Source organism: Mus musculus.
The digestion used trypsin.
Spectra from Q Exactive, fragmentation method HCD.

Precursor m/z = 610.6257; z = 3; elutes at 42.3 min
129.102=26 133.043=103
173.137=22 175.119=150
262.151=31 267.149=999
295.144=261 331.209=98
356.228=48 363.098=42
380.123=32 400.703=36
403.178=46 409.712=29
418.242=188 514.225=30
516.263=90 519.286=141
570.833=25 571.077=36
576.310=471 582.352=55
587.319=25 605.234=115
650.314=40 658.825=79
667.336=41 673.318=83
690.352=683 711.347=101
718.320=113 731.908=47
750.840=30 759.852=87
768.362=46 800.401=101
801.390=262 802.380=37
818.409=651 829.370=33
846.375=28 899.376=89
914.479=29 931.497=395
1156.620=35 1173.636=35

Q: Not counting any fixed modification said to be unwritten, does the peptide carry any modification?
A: Yes. To be listed: carbamidomethylation on C5 and a diglycine remnant of ubiquitin on K6.

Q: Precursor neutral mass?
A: Neutral mass = 3 × (m/z − 1.00728) = 1828.855 Da.

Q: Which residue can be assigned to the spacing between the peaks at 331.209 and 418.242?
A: For a gap of 87.033, the match is serine (S), with residue mass 87.032.

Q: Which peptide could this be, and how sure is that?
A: FFSDC(+57.02)K(+114.04)IQNGTSGVR, firm, 99%

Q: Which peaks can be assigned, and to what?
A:
  267.149 a2+
  690.352 y7+
  818.409 y8+
  576.310 y6+
  931.497 y9+
  801.390 y8-NH3+
  295.144 b2+
  418.242 y4+
  175.119 y1+
  519.286 y5+
  605.234 internal SDC(+57.02)K(+114.04)
  133.043 C(cam) immonium
  800.401 y8-H2O+
  331.209 y3+
  516.263 internal C(+57.02)K(+114.04)I
  899.376 b6+
  759.852 y13-NH3++
  673.318 y7-NH3+
  658.825 y11-NH3++
  356.228 internal K(+114.04)I
  768.362 y13++
  403.178 internal C(+57.02)K(+114.04)
  363.098 internal SDC(+57.02)
  667.336 y11++
  400.703 y8-H2O++
  1173.636 y10+
  1156.620 y10-NH3+
  914.479 y9-NH3+
  409.712 y8++
  587.319 y10++

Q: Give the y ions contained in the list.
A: y1, y3, y4, y5, y6, y7, y8, y9, y10, y11 and y13.

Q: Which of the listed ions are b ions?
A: b2 and b6.

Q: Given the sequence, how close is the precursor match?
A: Calc. m/z 610.6248, error +1.4 ppm.

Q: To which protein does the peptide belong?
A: Heterogeneous nuclear ribonucleoprotein H2 (Hnrnph2, P70333), residues 30 to 44.